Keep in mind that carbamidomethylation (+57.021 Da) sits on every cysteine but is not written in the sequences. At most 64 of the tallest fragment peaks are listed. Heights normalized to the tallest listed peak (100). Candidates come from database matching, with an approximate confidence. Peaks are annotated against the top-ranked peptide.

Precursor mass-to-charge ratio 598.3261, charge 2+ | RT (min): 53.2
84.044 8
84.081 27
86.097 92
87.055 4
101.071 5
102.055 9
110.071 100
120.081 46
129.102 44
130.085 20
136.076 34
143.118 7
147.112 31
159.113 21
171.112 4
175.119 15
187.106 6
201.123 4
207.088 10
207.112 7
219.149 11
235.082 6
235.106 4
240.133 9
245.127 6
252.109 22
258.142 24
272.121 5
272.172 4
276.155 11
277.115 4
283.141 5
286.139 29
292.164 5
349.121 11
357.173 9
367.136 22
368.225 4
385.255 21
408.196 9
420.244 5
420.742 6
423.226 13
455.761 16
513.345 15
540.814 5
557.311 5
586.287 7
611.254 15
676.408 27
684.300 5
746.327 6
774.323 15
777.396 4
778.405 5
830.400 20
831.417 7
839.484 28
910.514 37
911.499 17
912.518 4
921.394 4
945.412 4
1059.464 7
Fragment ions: 175.119 = y_1, 385.255 = y_3, 513.345 = y_4, 676.408 = y_5, 839.484 = y_6, 420.244 = y_6(2+), 910.514 = y_7, 455.761 = y_7(2+), 540.814 = y_9(2+), 286.139 = b_3, 357.173 = b_4, 368.225 = y_3-NH3, 258.142 = a_3, 84.081 = immonium K-NH3, 86.097 = immonium L/I, 136.076 = immonium Y
Shortlist:
#1 DGIAYYKPLR, secure, 99%
Modifications: none; Molecular formula: C56H86N14O15; Calculated mass: 1194.6397 Da; Precursor mass error: -1.7 ppm; Explained intensity: 39%; Cleavages seen: 7 of 9; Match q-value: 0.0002; Species: Saccharomyces cerevisiae; Precursor neutral mass: 1194.638 Da; Residues the ladder does not order: G2-I3, P8-L9

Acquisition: Source organism: Saccharomyces cerevisiae. Benchmark study testing how statistical analysis affects the detection of differentially abundant proteins in label-free LC-MS/MS. Four samples with a constant yeast tryptic digest background were spiked with six proteins at different known amounts, and each sample was analysed in three acquisitions. This project holds the OpenMS analysis exported to mzTab. Experimental condition: strain: S288c (ATCC 204508); material: tryptic digest of whole cells with spiked-in protein digests; spike-in mixture: sample 1. Enzymatic digestion was performed using trypsin. Fragment spectra were generated by HCD and measured on Q Exactive.